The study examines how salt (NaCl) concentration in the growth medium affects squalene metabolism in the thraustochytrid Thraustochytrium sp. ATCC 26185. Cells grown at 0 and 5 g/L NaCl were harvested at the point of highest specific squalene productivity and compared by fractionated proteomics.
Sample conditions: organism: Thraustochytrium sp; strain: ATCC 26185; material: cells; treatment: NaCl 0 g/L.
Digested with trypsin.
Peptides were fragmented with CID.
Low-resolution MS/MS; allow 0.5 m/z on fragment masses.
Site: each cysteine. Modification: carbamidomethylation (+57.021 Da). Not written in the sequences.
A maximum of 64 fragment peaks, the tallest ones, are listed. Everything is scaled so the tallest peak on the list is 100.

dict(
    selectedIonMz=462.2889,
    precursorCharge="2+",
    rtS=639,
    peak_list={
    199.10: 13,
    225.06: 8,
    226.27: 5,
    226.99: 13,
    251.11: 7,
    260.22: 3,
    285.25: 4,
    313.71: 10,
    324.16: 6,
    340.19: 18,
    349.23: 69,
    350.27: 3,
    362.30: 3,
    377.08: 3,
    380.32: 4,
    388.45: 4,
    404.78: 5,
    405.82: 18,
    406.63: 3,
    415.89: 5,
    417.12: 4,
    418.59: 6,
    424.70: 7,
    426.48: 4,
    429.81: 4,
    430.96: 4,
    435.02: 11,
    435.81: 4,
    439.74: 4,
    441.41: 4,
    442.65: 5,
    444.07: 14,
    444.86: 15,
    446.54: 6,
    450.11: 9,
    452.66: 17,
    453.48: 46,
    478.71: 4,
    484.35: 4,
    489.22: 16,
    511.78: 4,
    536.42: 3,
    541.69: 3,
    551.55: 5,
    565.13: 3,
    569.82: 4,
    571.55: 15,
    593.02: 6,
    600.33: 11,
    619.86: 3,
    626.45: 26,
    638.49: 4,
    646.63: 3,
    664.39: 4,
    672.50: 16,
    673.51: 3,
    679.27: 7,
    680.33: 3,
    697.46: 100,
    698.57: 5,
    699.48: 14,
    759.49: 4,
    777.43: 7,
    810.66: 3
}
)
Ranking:
- LIAHTQIK (99%)
Calculated mass: 922.5600 Da
Intensity explained: 57%
Backbone bonds with an ion: 6 of 7
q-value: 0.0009
Observed mass: 922.563 Da
Assignments: a2 199.10, b2 226.99, y2 260.22, y5(2+) 313.71, y6-H2O(2+) 340.19, y6(2+) 349.23, y7(2+) 405.82, b4 435.02, p-H2O(2+) 453.48, y4 489.22, y5 626.45, b6 664.39, y6-H2O 679.27, y6 697.46, y6 iso1 698.57, b7-H2O 759.49, b7 777.43